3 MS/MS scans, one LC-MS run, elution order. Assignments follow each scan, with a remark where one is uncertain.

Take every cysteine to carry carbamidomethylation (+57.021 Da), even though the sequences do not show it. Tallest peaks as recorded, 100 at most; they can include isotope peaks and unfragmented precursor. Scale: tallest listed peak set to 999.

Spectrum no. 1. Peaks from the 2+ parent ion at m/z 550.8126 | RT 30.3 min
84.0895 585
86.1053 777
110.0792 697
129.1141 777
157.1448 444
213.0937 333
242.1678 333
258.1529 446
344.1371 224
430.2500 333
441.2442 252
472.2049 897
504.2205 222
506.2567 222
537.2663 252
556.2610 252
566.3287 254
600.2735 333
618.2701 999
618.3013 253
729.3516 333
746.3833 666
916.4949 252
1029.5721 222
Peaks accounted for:
y6+ 746.3833
b5++ 242.1678
y5-H2O+ 600.2735
y6-NH3+ 729.3516
y5+ 618.3013
y8+ 916.4949
y4-NH3+ 504.2205
y9+ 1029.5721
Best candidate: AIGIKPDMQK
P(correct): 65%
Could also be: none

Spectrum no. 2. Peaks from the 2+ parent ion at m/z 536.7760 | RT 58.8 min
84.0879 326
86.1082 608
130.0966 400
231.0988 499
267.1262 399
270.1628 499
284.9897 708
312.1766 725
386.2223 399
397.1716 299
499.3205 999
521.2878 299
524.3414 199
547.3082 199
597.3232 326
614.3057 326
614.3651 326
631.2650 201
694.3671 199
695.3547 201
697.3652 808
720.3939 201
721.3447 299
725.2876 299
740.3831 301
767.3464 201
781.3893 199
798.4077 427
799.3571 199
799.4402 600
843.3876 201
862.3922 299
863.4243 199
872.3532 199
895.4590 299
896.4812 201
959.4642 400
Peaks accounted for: nothing assigned
Best candidate: not identified

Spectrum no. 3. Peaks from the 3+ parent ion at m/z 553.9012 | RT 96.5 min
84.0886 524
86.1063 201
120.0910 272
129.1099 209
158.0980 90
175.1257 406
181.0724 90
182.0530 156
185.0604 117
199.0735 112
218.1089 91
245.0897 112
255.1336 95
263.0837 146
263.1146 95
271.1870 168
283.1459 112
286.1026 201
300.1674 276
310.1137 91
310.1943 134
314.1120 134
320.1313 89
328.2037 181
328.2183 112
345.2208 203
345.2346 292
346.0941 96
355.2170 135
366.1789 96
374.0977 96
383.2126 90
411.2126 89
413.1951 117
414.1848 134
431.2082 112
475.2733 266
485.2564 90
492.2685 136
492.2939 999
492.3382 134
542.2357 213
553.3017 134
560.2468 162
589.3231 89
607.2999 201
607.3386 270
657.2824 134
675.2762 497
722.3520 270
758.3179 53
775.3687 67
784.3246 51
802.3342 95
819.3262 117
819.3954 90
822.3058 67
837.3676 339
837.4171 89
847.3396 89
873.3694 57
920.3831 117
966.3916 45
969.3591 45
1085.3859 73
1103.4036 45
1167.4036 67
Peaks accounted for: nothing assigned
Best candidate: unassigned
Several fragments fit a peptide of similar m/z: KGNMEDM[Oxidation]DDDFGLR, charge 3, m/z 553.57; its peaks: b3+ 300.1674, b4+ 431.2082, y4+ 492.2939, b5+ 560.2468, b6+ 675.2762, y6+ 722.3520

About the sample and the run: Recorded for this sample: organism: Helicobacter pylori. The protease here was trypsin.